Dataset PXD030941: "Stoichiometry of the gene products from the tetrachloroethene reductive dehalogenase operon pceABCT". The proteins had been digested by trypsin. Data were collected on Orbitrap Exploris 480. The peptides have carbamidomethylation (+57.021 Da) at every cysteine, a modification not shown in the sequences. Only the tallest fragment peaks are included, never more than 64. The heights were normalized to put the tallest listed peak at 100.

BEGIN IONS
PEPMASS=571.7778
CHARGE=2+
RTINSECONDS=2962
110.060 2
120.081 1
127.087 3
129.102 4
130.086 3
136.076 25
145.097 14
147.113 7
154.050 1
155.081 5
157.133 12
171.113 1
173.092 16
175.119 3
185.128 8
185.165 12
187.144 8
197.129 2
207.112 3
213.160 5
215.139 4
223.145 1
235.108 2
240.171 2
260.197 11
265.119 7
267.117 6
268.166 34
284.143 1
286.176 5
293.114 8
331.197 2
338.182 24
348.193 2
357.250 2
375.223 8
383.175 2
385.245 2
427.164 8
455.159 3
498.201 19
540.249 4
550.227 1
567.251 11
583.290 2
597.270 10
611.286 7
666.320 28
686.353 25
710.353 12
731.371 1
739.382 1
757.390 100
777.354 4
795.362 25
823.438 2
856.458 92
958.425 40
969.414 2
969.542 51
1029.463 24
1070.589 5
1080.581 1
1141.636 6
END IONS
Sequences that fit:
1) LAYEVNDYR (almost certain, 99%)
Chemical formula: C51H75N13O17; Monoisotopic mass: 1141.5404 Da; Precursor mass error: +0.6 ppm; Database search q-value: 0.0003; Stretches of unproven order: N6-D7
Peak assignments:
mz,ion
136.076,immonium Y
157.133,a2
175.119,y1
185.128,b2
338.182,y2
348.193,b3
550.227,y4-NH3
567.251,y4
666.320,y5
777.354,y6-H2O
795.362,y6
958.425,y7
1029.463,y8